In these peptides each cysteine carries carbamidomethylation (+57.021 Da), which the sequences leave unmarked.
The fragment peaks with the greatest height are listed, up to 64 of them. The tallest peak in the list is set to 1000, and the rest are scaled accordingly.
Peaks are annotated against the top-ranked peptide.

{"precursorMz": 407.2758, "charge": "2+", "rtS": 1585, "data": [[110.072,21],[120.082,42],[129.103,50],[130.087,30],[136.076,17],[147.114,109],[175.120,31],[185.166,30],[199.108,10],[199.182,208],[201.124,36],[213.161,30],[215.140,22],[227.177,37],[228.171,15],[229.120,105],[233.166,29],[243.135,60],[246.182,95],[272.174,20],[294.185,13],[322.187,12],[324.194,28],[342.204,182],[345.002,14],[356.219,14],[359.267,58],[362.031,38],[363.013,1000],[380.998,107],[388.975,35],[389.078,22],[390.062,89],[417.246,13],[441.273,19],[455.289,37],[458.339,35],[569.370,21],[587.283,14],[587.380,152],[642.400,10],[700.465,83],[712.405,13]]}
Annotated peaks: 129.103 is y1-H2O, 130.087 is y1-NH3, 147.114 is y1, 199.182 is a2, 227.177 is b2, 228.171 is y2-H2O, 246.182 is y2, 324.194 is b3-H2O, 342.204 is b3, 359.267 is y3, 441.273 is DLLV internal, 455.289 is b4, 569.370 is y5-H2O, 587.380 is y5, 700.465 is y6
Possible sequences: {"LLDLLVK": "99%"}
PTMs: none; Elemental formula: C39H72N8O10; Intensity explained: 37%; Bond coverage: 6 of 6; Precursor neutral mass: 812.537 Da; Order not shown by the fragments: none

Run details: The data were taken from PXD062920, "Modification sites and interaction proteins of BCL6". The biological source of the sample is Homo sapiens. The study maps post-translational modification sites of the transcriptional repressor BCL6 and identifies its interacting proteins. BCL6 immunocomplexes were separated by gel, and the BCL6 band was excised and analysed by mass spectrometry. Sample conditions: material: BCL6 immunocomplex gel band; extract: BCL6 immunoprecipitation, in-gel trypsin digest; treatment: bait: BCL6. For digestion, trypsin was used. The peptide ions were fragmented by HCD; the mass spectrometer was Orbitrap Fusion Lumos.